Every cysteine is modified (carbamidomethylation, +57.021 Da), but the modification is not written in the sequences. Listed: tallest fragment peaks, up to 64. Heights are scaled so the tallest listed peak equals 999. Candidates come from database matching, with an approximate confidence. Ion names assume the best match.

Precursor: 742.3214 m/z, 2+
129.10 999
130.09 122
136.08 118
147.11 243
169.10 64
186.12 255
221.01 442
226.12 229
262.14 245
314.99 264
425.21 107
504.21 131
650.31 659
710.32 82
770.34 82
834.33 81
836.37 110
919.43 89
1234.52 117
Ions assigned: 147.11 [y1] | 262.14 [y2] | 425.21 [y3] | 650.31 [y5] | 836.37 [y7] | 186.12 [b2] | 834.33 [b8] | 129.10 [y1-H2O] | 130.09 [y1-NH3] | 1234.52 [y11-CH4SO] | 169.10 [b2-NH3] | 226.12 [b3-NH3] | 770.34 [b8-CH4SO] | 710.32 [parent-CH4SO^2] | 136.08 [immonium Y]
Ranking:
#1 GKGEEM(ox)GEPQYDK (99%)
Modifications: oxidation on M6
Formula: C61H94N16O25S
Calculated monoisotopic mass: 1482.6297 Da
Error: -1.0 ppm
Matched intensity: 79%
Cleavages seen: 6 of 12
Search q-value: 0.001

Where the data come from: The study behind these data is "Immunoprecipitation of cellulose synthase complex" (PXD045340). Sample organism: Arabidopsis thaliana. The study looks for proteins that interact with the cellulose synthase complex in Arabidopsis. It uses GFP-Trap co-immunoprecipitation from seedlings expressing YFP-CESA6 as bait, with a plasma membrane marker, LTi6b-GFP, as the control, followed by LC-MS/MS. Sample conditions: material: seedlings; genotype: expressing LTi6b-GFP; treatment: control bait LTi6b-GFP; time: 10 days old; extract: GFP-Trap immunoprecipitation, on-bead trypsin digest. Enzyme used for proteolysis: trypsin. Acquired on Q Exactive with HCD.